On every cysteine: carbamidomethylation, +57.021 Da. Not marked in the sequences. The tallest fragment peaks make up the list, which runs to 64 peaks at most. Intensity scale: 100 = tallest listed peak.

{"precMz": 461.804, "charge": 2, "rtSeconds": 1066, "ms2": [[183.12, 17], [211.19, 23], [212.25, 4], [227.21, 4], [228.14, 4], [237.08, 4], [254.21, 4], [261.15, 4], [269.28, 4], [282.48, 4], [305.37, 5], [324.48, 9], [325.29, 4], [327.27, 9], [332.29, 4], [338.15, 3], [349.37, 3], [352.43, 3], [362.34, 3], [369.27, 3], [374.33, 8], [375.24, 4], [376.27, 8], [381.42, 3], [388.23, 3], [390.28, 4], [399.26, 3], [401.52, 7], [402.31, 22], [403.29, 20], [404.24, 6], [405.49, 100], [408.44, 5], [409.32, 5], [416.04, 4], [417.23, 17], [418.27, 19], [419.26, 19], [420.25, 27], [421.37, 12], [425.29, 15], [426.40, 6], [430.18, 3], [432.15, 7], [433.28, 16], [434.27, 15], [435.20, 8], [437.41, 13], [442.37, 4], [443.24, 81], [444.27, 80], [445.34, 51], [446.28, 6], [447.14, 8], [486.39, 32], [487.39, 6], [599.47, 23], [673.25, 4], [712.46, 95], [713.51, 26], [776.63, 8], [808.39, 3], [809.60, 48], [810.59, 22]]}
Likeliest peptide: IPLLPLEK (95%)
Modified residues: none | Chemical formula: C45H79N9O11 | Backbone bonds with an ion: 5 of 7 | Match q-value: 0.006 | Taxon: Bombyx mori | Observed mass: 921.593 Da | Residues the ladder does not order: P5-E7
Annotated peaks: a2 = 183.12, b2 = 211.19, y7 2+ = 405.49, b4 = 437.41, y4 = 486.39, y4 13C = 487.39, y5 = 599.47, y6 = 712.46, y6 13C = 713.51, b7 = 776.63, y7 = 809.60, y7 13C = 810.59

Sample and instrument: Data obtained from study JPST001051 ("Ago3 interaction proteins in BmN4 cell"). Species: Bombyx mori. BmN4 lysate in Co-IP buffer with or without EDTA; anti-Ago3 antibody crosslinked to Protein G Dynabeads; SDS elution; nanoLC-MS/MS on LTQ Orbitrap Velos, positive mode, CID; Sequest HT search against UniProt Bombyx mori. Conditions of this sample: strain: BmN4; material: cell lysate; extract: anti-Ago3 immunoprecipitate. Digestion was done with trypsin. Acquisition: CID on LTQ Orbitrap Velos. Fragment m/z values are accurate only to about 0.5.